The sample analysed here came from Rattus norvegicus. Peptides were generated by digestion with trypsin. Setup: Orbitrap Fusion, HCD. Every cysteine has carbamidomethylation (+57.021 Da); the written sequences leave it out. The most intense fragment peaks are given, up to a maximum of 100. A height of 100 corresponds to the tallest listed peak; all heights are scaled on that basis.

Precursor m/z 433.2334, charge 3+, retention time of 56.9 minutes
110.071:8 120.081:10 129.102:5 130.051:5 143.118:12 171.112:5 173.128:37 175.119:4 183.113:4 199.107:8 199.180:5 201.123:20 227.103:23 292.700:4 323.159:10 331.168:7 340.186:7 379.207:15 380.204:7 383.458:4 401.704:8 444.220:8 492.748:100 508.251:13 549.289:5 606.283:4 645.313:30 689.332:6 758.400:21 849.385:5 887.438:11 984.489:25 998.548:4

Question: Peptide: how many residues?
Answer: 11 residues in total.

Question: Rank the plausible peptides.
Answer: LSLPEIHEGFR, 0.99

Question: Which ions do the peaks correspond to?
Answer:
ion	m/z
Imm-H	110.071
Imm-F	120.081
a2	173.128
y1	175.119
b2-H2O	183.113
PE-CO internal	199.107
b2	201.123
PE internal	227.103
y5++	323.159
LPE internal	340.186
y3	379.207
y7++	444.220
y8++	492.748
y4	508.251
y9++	549.289
PEIHE internal	606.283
y5	645.313
y6	758.400
y7	887.438
y8	984.489

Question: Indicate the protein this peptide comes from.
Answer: Serpin family A member 4 (Serpina4, A0ABK0LIE8), residues 139 to 149.

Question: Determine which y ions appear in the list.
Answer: y1, y3, y4, y5, y6, y7, y8 and y9.

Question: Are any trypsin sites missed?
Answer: It has none.

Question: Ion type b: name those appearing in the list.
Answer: b2.